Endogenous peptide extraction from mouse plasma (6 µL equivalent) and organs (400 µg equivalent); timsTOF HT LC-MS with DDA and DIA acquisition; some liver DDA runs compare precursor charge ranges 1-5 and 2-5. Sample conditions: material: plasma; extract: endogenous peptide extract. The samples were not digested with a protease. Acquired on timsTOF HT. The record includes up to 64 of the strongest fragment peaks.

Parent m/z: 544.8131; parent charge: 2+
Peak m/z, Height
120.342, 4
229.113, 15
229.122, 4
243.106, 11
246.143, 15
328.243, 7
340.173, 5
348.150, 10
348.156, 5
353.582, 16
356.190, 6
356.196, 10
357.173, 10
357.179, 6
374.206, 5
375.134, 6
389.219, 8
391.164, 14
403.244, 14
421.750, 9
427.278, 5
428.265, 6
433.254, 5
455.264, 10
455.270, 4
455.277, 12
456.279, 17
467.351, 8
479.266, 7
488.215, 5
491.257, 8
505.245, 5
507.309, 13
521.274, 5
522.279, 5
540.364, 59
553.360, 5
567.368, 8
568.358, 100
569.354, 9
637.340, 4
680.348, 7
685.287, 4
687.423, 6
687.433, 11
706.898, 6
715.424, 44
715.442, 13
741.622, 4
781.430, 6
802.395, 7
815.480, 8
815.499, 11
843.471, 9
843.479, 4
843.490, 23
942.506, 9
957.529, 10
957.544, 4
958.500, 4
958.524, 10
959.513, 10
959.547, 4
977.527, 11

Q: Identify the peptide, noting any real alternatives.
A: RGIQIFQNL [99%]

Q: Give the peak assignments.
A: 246.143 = y2; 374.206 = y3; 521.274 = y4; 455.270 = b4; 568.358 = b5; 715.424 = b6; 843.479 = b7; 957.529 = b8; 479.266 = b8^2+; 229.122 = y2-NH3; 356.190 = y3-H2O; 357.179 = y3-NH3; 427.278 = a4; 540.364 = a5; 687.433 = a6; 389.219 = int QIF; 958.524 = b8 isotope

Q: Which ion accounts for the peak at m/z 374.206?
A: mz=374.206; ion=y3; description=the last 3 residues (QNL), charge 1+

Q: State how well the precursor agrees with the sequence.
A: The error is -2.0 ppm, given a calculated m/z of 544.8142.

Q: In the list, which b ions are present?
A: b4, b5, b6, b7 and b8.

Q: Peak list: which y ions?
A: y2, y3 and y4.